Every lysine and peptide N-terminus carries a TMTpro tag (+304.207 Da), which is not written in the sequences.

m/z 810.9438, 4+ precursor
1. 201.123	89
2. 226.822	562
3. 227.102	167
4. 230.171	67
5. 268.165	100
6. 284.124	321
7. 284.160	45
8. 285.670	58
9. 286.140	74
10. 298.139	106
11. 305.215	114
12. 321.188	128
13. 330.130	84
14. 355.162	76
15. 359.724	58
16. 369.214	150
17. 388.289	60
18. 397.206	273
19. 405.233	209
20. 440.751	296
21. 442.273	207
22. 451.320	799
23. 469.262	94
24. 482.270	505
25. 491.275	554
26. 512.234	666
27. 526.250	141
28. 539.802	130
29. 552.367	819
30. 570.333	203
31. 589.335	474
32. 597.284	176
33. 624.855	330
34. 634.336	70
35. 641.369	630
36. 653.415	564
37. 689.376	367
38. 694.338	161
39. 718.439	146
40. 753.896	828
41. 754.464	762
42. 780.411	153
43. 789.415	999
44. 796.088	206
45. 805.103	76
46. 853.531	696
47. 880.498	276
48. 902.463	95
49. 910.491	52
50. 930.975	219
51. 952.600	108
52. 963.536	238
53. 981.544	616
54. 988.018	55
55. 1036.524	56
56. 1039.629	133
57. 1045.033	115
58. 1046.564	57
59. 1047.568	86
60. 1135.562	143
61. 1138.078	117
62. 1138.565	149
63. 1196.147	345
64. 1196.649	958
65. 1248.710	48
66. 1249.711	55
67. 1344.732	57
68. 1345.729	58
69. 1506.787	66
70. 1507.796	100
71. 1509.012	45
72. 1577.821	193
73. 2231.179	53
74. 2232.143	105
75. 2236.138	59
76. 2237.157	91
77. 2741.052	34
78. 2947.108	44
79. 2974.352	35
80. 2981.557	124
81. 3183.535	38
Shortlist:
1. HQAPAATPVAEEAPEGIDLSVVTTTK (confident, 99%)
Modified residues: only the fixed ones
Calculated monoisotopic mass: 3239.7535 Da
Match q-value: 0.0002
From protein: Uncharacterized protein (Bd1937, Q6MLR9)
Residues: 194-219
Fragment annotation: int LS at 201.123, int PE at 227.102, int PVA at 268.165, int PEG at 284.124, b2++ at 285.670, int GID at 286.140, int EAP at 298.139, intact tag at 305.215, b3++ at 321.188, int AEE at 330.130, int APEG at 355.162, int ATPV at 369.214, int PVAE at 397.206, b5++ at 405.233, b6++ at 440.751, b1 at 442.273, y1 at 451.320, b7-H2O++ at 482.270, b7++ at 491.275, int PEGID at 512.234, int PVAEE at 526.250, b8++ at 539.802, y2 at 552.367, b2 at 570.333, b9++ at 589.335, int PVAEEA at 597.284, b10++ at 624.855, b3 at 641.369, y3 at 653.415, b11++ at 689.376, b12++ at 753.896, y4 at 754.464, b13-H2O++ at 780.411, b13++ at 789.415, y5 at 853.531, b6 at 880.498, b15++ at 902.463, b16++ at 930.975, y6 at 952.600, b7-H2O at 963.536, b7 at 981.544, b18-NH3++ at 1036.524, y7 at 1039.629, b18++ at 1045.033, b10 at 1248.710, b10 13C at 1249.711, b12 at 1506.787, b12 13C at 1507.796, b13 at 1577.821

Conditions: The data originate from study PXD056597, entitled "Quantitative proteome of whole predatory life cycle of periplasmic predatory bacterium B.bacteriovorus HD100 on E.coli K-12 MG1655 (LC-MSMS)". Organism of origin: Bdellovibrio bacteriovorus HD100. The sample: strain: HD100 and K-12 MG1655; material: cell pellet; genotype: wild type; medium: Ca/HEPES buffer. Enzyme used for proteolysis: trypsin. MS/MS acquired on Orbitrap Fusion Lumos.